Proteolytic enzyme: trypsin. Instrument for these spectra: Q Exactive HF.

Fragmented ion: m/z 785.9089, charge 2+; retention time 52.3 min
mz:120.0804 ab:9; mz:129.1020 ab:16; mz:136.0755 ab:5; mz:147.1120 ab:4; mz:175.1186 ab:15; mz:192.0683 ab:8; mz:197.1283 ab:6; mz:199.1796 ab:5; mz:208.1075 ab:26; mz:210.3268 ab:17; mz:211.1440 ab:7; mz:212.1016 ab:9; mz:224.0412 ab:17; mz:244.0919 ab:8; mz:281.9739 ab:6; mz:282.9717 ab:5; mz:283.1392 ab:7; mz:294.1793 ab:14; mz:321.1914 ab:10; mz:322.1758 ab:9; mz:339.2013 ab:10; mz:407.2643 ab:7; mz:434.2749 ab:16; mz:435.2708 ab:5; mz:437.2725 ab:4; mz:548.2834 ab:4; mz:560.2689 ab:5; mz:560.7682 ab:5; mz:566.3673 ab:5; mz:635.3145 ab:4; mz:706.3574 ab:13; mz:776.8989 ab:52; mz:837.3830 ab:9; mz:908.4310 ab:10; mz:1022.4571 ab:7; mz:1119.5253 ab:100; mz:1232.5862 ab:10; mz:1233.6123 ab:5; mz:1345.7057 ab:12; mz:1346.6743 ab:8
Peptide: QPLLPNAMASLMER, probability 0.99
PTMs: none | Elemental formula: C67H115N19O20S2 | Calculated monoisotopic mass: 1569.8007 Da | Explained intensity: 67% | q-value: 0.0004 | Order not shown by the fragments: Q1-P2, L11-E13
Assigned peaks: 175.1186 = y1, 208.1075 = b2-18, 211.1440 = int PL, 212.1016 = int PN, 283.1392 = int PNA, 321.1914 = b3-18, 322.1758 = b3-17, 339.2013 = b3, 434.2749 = b4-18, 548.2834 = y4, 560.2689 = y10^2, 560.7682 = y10^2+i, 635.3145 = y5, 706.3574 = y6, 776.8989 = precursor-18^2, 837.3830 = y7, 908.4310 = y8, 1022.4571 = y9, 1119.5253 = y10, 1345.7057 = y12